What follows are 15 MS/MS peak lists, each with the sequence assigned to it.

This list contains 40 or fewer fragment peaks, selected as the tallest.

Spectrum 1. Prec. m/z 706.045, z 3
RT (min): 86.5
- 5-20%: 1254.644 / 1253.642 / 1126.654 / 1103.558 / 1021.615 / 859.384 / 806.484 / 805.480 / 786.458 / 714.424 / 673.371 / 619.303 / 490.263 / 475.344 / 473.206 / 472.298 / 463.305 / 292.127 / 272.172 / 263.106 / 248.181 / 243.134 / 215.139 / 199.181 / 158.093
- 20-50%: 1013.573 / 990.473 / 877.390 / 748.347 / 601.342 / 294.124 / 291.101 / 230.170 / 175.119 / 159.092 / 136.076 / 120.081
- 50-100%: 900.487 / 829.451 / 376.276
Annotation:
y1-NH3 158.093
y1 175.119
int. EL-CO 215.139
tag ion 230.170
int. EL 243.134
b2 472.298
y4 490.263
b3 601.342
y5 619.303
b4 714.424
y6 748.347
b5 829.451
y7-H2O 859.384
y7 877.390
b6 900.487
y8 990.473
b7 1013.573
y9 1103.558
b8 1126.654
Proposed sequence: [+229.1629]-LEELDALLLEEETVDR
Reliability: 0.99
Also possible: none close
Calculated monoisotopic mass: 2115.1150 Da | Source protein: Proline-rich protein 14 (PRR14, Q9BWN1) | Protein positions: 564-579 | Order not shown by the fragments: L1-E2, T13-D15

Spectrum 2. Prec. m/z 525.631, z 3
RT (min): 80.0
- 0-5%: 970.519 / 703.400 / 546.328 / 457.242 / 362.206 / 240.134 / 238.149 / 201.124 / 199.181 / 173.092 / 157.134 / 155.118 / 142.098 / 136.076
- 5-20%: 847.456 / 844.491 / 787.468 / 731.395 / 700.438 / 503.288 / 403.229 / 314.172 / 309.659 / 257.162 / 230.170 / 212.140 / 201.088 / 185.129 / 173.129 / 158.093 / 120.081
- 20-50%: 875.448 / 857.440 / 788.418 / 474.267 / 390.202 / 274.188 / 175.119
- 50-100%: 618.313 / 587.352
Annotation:
int. IA-CO 157.134
y1-NH3 158.093
int. AE-CO 173.092
int. SI-CO 173.129
y1 175.119
int. IA 185.129
int. AE 201.088
int. SI 201.124
tag ion 230.170
y2-NH3 257.162
y2 274.188
int. IAE 314.172
a1 362.206
b1 390.202
y3 403.229
y4-NH3 457.242
y4 474.267
b2 503.288
y5 587.352
b3 618.313
y6 700.438
a4 703.400
b4 731.395
y7 787.468
b5 788.418
y8 844.491
a6 847.456
b6-H2O 857.440
b6 875.448
b7-H2O 970.519
Proposed sequence: [+229.1629]-C[+57.0215]LDLGSIIAEVR
Reliability: 0.99
Also possible: none close
Calculated monoisotopic mass: 1573.8701 Da | Source protein: Keratin, type II cytoskeletal 2 oral (KRT76, Q01546) | Protein positions: 347-358 | Order not shown by the fragments: none

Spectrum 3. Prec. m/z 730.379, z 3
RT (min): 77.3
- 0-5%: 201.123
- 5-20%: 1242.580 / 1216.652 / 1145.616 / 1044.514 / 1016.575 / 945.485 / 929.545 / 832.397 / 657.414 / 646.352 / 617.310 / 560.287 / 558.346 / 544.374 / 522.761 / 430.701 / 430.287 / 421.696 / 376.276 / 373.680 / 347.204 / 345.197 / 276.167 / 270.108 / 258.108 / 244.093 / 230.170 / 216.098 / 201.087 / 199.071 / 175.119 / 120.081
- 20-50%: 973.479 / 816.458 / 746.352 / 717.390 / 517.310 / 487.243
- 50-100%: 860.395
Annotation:
y1 175.119
int. AE 201.087
int. SL 201.123
int. TN 216.098
tag ion 230.170
int. EN 244.093
int. AEG 258.108
y2 276.167
b1 345.197
y3 347.204
y5 517.310
b3 560.287
b4 617.310
y6 646.352
y7 717.390
b5 746.352
y8 816.458
a6 832.397
b6 860.395
y9 929.545
a7 945.485
b7 973.479
y10 1016.575
b8 1044.514
y11 1145.616
y12 1216.652
b10-H2O 1242.580
Proposed sequence: [+229.1629]-DTNGENIAESLVAEGLATR
Reliability: 0.99
Also possible: none close
Calculated monoisotopic mass: 2188.1174 Da | Source protein: Staphylococcal nuclease domain-containing protein 1 (SND1, Q7KZF4) | Protein positions: 117-135 | Order not shown by the fragments: T2-N3, G15-L16

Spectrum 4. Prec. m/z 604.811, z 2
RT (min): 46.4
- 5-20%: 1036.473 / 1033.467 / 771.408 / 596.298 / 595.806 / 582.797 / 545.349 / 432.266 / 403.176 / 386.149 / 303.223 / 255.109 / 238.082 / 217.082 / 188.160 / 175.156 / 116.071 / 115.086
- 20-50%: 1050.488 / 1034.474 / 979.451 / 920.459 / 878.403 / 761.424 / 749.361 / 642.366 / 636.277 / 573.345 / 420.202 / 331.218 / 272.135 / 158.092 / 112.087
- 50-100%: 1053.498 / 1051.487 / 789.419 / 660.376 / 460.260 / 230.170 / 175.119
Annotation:
imm R-NH3 112.087
y1-NH3 158.092
y1 175.119
int. SE 217.082
tag ion 230.170
y2-NH3 272.135
a1 303.223
b1 331.218
y3-NH3 403.176
y3 420.202
a2 432.266
b2 460.260
a3 545.349
b3 573.345
prec-H2O++ 595.806
prec-NH3++ 596.298
y5 636.277
b4-H2O 642.366
b4 660.376
y6 749.361
a5 761.424
b5-H2O 771.408
b5 789.419
y7 878.403
b6 920.459
Proposed sequence: [+229.1629]-TEISEMNR
Reliability: 0.99
Also possible: none close
Calculated monoisotopic mass: 1207.6070 Da | Source protein: Keratin, type II cytoskeletal 8 (KRT8, P05787) | Protein positions: 305-312 | Order not shown by the fragments: none

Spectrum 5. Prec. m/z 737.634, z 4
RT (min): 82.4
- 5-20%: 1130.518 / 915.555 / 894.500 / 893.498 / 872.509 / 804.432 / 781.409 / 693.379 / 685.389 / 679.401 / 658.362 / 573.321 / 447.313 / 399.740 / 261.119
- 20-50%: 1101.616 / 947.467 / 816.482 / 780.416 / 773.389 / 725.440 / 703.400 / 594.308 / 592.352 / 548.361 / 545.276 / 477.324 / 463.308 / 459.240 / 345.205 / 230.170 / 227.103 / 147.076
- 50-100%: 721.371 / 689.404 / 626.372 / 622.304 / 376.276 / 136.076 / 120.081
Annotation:
imm Y 136.076
int. PE 227.103
tag ion 230.170
y4++ 345.205
y1 376.276
b2 459.240
y2 477.324
y8++ 573.321
y3 592.352
a3 594.308
b3 622.304
y4 689.404
a4 693.379
b4 721.371
y5 804.432
b6 947.467
Proposed sequence: [+229.1629]-DNYVPEVSALDQEIIEVDPDTK[+229.1629]
Reliability: 0.90
Also possible: none close
Calculated monoisotopic mass: 2946.5116 Da | Source protein: Small ribosomal subunit protein eS17 (RPS17, P08708) | Protein positions: 82-103 | Order not shown by the fragments: D1-N2, P5-E6, V7-I14, I15-V17

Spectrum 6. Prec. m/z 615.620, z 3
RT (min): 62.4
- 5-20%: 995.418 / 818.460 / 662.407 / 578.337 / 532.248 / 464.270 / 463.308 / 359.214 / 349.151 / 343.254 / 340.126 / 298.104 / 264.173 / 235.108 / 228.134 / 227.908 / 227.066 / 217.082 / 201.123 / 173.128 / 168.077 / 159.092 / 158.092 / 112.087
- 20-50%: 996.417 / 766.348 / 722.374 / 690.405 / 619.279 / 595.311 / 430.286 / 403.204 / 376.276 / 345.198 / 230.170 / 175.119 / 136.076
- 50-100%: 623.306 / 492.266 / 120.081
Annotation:
imm R-NH3 112.087
imm F 120.081
y1-NH3 158.092
y1 175.119
int. SE 217.082
int. VQ 228.134
tag ion 230.170
int. FS 235.108
b1 345.198
y4 403.204
a2 464.270
b2 492.266
y5 532.248
a3 595.311
y6 619.279
b3 623.306
b4 722.374
y7 766.348
y10 995.418
y10 isotope 996.417
Proposed sequence: [+229.1629]-DFMVQGGDFSEGNGR
Reliability: 0.99
Also possible: none close
Calculated monoisotopic mass: 1843.8362 Da | Source protein: Peptidyl-prolyl cis-trans isomerase G (PPIG, Q13427) | Protein positions: 71-85 | Order not shown by the fragments: G6-D8, G12-G14

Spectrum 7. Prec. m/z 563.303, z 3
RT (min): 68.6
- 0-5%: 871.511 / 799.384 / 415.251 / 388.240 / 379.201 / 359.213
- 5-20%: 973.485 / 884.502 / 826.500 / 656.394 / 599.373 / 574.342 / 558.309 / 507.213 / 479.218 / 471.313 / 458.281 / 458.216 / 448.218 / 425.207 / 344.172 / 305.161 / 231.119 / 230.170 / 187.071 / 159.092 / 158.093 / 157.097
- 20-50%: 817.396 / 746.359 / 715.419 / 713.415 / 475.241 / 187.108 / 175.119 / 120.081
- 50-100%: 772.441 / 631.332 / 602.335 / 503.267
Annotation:
int. GV 157.097
y1-NH3 158.093
imm W 159.092
y1 175.119
int. AD 187.071
tag ion 230.170
y2-NH3 344.172
b2 388.240
y4-NH3 458.216
y4 475.241
b3 503.267
a4 574.342
b4 602.335
y6 631.332
b5 715.419
y7 746.359
b6 772.441
y8-H2O 799.384
y8 817.396
b7 871.511
y10 973.485
Proposed sequence: [+229.1629]-SADVLGVADGVGGWR
Reliability: 0.99
Also possible: none close
Calculated monoisotopic mass: 1686.8892 Da | Source protein: Protein phosphatase PTC7 homolog (PPTC7, Q8NI37) | Protein positions: 70-84 | Order not shown by the fragments: S1-A2, G10-V11, G12-W14

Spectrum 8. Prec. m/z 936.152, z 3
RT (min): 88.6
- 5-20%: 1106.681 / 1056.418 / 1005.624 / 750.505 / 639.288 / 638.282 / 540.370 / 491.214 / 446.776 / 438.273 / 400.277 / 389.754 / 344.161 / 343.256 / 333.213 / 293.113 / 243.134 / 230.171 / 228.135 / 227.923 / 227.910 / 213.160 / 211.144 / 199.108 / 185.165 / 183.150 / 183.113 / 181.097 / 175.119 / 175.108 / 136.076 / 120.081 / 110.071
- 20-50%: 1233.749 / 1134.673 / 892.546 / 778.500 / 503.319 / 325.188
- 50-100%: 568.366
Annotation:
imm F 120.081
imm Y 136.076
y2 175.108
int. PT-H2O 181.097
int. PL-CO 183.150
int. VI-CO 185.165
int. PT 199.108
int. PL 211.144
int. VI 213.160
int. LN 228.135
tag ion 230.171
int. LE 243.134
int. YE 293.113
int. PLN 325.188
b1 343.256
b2 400.277
int. PLNL 438.273
int. PTYE 491.214
a4 540.370
b4 568.366
int. PTYEF 638.282
a6 750.505
b6 778.500
b7 892.546
b8 1005.624
a9 1106.681
b9 1134.673
b10 1233.749
Proposed sequence: [+229.1629]-LGPAPLNLEVPTYEFTSDDMVIVG
Reliability: 0.90
Also possible: none close
Calculated monoisotopic mass: 2805.4349 Da | Source protein: Cytochrome b-c1 complex subunit Rieske, mitochondrial (UQCRFS1, P47985) | Protein positions: 251-274 | Order not shown by the fragments: P3-A4, P5-L6, P11-I22, V23-G24

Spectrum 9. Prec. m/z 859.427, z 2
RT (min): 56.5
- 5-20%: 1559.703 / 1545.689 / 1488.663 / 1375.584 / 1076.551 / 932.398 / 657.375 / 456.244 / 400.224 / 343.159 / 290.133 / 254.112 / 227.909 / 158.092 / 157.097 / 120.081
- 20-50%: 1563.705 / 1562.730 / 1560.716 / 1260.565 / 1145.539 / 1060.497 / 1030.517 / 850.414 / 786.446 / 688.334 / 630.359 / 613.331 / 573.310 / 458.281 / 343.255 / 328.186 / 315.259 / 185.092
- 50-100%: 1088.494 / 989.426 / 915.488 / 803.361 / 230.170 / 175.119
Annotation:
int. GV 157.097
y1-NH3 158.092
y1 175.119
int. PS 185.092
tag ion 230.170
a1 315.259
int. PSSA 343.159
b1 343.255
int. PSSAL 456.244
b2 458.281
b3 573.310
y6-NH3 613.331
y6 630.359
b4 688.334
y8 786.446
b5 803.361
prec-H2O++ 850.414
y9 915.488
b6 932.398
b7 989.426
y10 1030.517
a8 1060.497
b8 1088.494
y11 1145.539
y12 1260.565
y13 1375.584
Proposed sequence: [+229.1629]-LDDDDEGVPSSALR
Reliability: 0.99
Also possible: none close
Calculated monoisotopic mass: 1716.8369 Da | Source protein: Cyclin-dependent kinase 5 (CDK5, Q00535) | Protein positions: 37-50 | Order not shown by the fragments: P9-L13

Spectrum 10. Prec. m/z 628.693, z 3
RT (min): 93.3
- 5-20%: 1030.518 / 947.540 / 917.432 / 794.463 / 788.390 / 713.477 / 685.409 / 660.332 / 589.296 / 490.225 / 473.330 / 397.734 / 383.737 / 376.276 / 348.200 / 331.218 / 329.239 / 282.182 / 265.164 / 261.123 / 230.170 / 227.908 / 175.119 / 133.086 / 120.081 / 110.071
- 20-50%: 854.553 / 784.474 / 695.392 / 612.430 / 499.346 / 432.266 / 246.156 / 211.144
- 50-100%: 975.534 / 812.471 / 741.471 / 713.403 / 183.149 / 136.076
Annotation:
y1 175.119
tag ion 230.170
y2 246.156
b1 329.239
y4 490.225
b3 499.346
y5 589.296
b4 612.430
y6 660.332
a5 713.477
b5 741.471
y7 788.390
b6 854.553
y8 917.432
y9 1030.518
Proposed sequence: [+229.1629]-VLGIELLEQAVEDAR
Reliability: 0.99
Also possible: none close
Calculated monoisotopic mass: 1883.0567 Da | Source protein: tRNA (uracil-5-)-methyltransferase homolog B (TRMT2B, Q96GJ1) | Protein positions: 369-383 | Order not shown by the fragments: L2-G3, E12-D13

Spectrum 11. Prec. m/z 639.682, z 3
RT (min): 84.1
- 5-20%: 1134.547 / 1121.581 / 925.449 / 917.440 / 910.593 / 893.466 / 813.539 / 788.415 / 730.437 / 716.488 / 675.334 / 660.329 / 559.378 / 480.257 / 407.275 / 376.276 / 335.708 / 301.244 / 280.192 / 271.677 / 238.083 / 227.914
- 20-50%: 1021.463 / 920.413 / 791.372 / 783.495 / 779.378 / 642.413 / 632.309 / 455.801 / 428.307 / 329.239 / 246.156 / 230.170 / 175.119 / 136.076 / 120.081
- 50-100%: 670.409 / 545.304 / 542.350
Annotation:
y1 175.119
tag ion 230.170
y2 246.156
a1 301.244
b1 329.239
b2 428.307
b3 542.350
y5 545.304
a4 642.413
y6 660.329
b4 670.409
b5 783.495
y7 791.372
y8 920.413
y9 1021.463
y10 1134.547
Proposed sequence: [+229.1629]-VVNQLLTEMDGLEAR
Reliability: 0.99
Also possible: none close
Calculated monoisotopic mass: 1916.0240 Da | Source protein: Nuclear valosin-containing protein-like (NVL, O15381) | Protein positions: 701-715 | Order not shown by the fragments: G11-E13

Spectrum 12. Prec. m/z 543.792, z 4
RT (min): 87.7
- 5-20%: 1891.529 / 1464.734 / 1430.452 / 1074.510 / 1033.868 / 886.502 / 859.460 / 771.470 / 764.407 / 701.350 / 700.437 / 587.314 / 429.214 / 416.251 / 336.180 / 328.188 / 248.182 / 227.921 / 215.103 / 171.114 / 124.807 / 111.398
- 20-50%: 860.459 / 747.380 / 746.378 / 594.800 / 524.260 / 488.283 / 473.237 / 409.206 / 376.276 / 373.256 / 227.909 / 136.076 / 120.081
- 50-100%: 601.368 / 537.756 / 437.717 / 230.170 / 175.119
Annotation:
imm Y 136.076
int. AV 171.114
y1 175.119
int. VD 215.103
tag ion 230.170
int. LVD 328.188
y3 373.256
b5++ 409.206
b6++ 437.717
b7++ 473.237
y4 488.283
b8++ 537.756
b3 587.314
y5 601.368
y6 700.437
b11++ 701.350
y7 771.470
y8 886.502
b8 1074.510
Proposed sequence: [+229.1629]-GHYTEGAELVDAVLDVVR
Reliability: 0.99
Also possible: none close
Calculated monoisotopic mass: 2171.1425 Da | Order not shown by the fragments: G1-Y3, T4-E5, L9-V10

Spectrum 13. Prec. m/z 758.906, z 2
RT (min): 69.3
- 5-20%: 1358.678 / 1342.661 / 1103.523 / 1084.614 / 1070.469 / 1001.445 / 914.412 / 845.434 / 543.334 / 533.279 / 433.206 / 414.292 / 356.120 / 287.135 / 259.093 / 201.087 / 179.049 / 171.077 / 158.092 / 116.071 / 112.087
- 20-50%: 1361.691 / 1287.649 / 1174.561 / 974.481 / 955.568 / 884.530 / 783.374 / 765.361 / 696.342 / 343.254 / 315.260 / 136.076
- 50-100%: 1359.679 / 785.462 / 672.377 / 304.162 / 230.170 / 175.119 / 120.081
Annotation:
imm R-NH3 112.087
y1-NH3 158.092
y1 175.119
int. AE 201.087
tag ion 230.170
int. EE 259.093
y2-NH3 287.135
y2 304.162
a1 315.260
b1 343.254
b2 414.292
y3 433.206
b3 543.334
b4 672.377
b5 785.462
y7 845.434
b6 884.530
b7 955.568
y8 974.481
b8 1084.614
y9 1103.523
y10 1174.561
Proposed sequence: [+229.1629]-LAEELVAEEER
Reliability: 0.99
Also possible: none close
Calculated monoisotopic mass: 1515.7983 Da | Source protein: Tetratricopeptide repeat protein 31 (TTC31, Q49AM3) | Protein positions: 159-169 | Order not shown by the fragments: none

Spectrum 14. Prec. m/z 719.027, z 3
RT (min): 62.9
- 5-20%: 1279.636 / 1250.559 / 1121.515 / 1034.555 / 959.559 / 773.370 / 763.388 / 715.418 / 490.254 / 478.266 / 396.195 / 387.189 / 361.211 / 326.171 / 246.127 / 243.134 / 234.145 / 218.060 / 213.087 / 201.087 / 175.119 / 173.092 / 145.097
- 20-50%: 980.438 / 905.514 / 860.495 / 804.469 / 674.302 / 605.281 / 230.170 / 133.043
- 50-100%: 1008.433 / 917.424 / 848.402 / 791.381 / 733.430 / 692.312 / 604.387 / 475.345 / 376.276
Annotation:
imm C(cam) 133.043
int. TA-CO 145.097
int. TA 173.092
int. AE 201.087
int. GC[+57.0215] 218.060
tag ion 230.170
int. LE 243.134
b1 361.211
y1 376.276
y2 475.345
b2 490.254
y3 604.387
b3 605.281
b4-H2O 674.302
b4 692.312
y4-H2O 715.418
y4 733.430
a5 763.388
b5-H2O 773.370
b5 791.381
y5 804.469
b6 848.402
y6 905.514
a7 980.438
b7 1008.433
y7 1034.555
b8 1121.515
b9 1250.559
Proposed sequence: [+229.1629]-MEDSVGC[+57.0215]LETAEEVK[+229.1629]
Reliability: 0.99
Also possible: none close
Calculated monoisotopic mass: 2154.0590 Da | Source protein: Myosin-9 (MYH9, P35579) | Protein positions: 1373-1387 | Order not shown by the fragments: none

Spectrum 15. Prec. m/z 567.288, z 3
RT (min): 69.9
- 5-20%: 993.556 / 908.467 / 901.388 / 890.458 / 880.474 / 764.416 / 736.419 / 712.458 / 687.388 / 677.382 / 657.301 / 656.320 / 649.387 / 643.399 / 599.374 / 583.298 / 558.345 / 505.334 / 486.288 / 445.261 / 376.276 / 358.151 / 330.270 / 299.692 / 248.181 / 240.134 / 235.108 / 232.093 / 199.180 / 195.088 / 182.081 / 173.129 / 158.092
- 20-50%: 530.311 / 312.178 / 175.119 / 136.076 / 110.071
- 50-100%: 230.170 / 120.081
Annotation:
imm F 120.081
y1-NH3 158.092
y1 175.119
tag ion 230.170
b3 445.261
b4 558.345
y5 583.298
b5 687.388
Proposed sequence: [+229.1629]-TGGLEIDSDFGGFR
Reliability: 0.90
Also possible: none close
Calculated monoisotopic mass: 1698.8416 Da | Source protein: Apoptosis-inducing factor 1, mitochondrial (AIFM1, O95831) | Protein positions: 409-422 | Order not shown by the fragments: T1-G3, I6-D9, F10-F13

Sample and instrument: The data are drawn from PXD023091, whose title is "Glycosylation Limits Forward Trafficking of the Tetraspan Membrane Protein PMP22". The sample derives from Homo sapiens. The study asks how N-glycosylation and ER quality control factors limit plasma membrane trafficking of PMP22 and its Charcot-Marie-Tooth disease variants. Myc-tagged wild type, glycosylation-deficient N41Q and unstable L16P PMP22 were expressed in HEK293 cells and co-immunoprecipitated with anti-myc beads; interacting proteins were quantified by TMT 6-plex against mock (untagged) controls. HEK293 cells transfected with myc-PMP22 variants; anti-myc co-IP from CHAPS lysates, chloroform/methanol precipitation, trypsin digestion, TMT 6-plex labelling; MudPIT LC-MS/MS on Q Exactive HF or Exploris 480, DDA HCD. Recorded for this sample: strain: HEK293; material: cell lysate; treatment: anti-myc co-immunoprecipitation (PMP22 bait); extract: anti-myc immunoprecipitate; method: TMT 6-plex, MudPIT LC-MS/MS. The proteins underwent trypsin digestion. Ion dissociation was performed by HCD.